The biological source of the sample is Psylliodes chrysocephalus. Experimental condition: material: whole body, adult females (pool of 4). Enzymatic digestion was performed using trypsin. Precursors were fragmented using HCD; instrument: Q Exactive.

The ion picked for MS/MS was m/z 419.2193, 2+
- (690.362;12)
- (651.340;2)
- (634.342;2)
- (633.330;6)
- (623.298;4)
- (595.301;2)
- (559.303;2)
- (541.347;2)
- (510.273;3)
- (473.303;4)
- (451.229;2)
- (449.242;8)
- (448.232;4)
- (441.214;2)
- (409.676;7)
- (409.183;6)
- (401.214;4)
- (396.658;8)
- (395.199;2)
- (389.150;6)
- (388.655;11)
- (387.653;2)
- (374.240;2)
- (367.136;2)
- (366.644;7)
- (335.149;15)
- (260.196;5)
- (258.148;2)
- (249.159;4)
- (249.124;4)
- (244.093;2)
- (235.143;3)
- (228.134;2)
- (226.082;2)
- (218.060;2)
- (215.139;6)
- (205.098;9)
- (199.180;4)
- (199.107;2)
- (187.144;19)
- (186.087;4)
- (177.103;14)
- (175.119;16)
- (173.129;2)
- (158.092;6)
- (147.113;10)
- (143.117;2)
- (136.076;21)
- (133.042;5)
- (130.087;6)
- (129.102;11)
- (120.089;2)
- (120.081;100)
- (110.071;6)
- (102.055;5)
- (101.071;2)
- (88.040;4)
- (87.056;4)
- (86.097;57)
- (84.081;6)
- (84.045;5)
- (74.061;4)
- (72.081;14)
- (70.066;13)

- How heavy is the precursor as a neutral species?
  Result 836.424 Da; calc: (m/z − 1.00728) × 2.

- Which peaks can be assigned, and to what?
  147.113 y1 +K
260.196 y2 +I
374.240 y3 +N
473.303 y4 +V
633.330 y5 +C[+57.0215]
690.362 y6 +G
205.098 b2 +FG
129.102 y1-H2O
130.087 y1-NH3
177.103 a2
218.060 GC[+57.0215] internal
228.134 NI internal
72.081 imm. V
84.081 imm. K-NH3
86.097 imm. L/I
87.056 imm. N
120.081 imm. F
133.042 imm. C(cam)

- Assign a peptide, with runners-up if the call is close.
  FGC[+57.0215]VNIK
Probability: 0.99
Alternative assignments: none close

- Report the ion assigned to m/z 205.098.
  At m/z 205.098: b2, corresponding to the first 2 residues (FG), charge 1+.

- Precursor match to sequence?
  With a calculated m/z of 419.2180, the error comes to +3.1 ppm.

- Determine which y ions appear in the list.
  y1, y2, y3, y4, y5 and y6.

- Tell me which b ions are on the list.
  b2.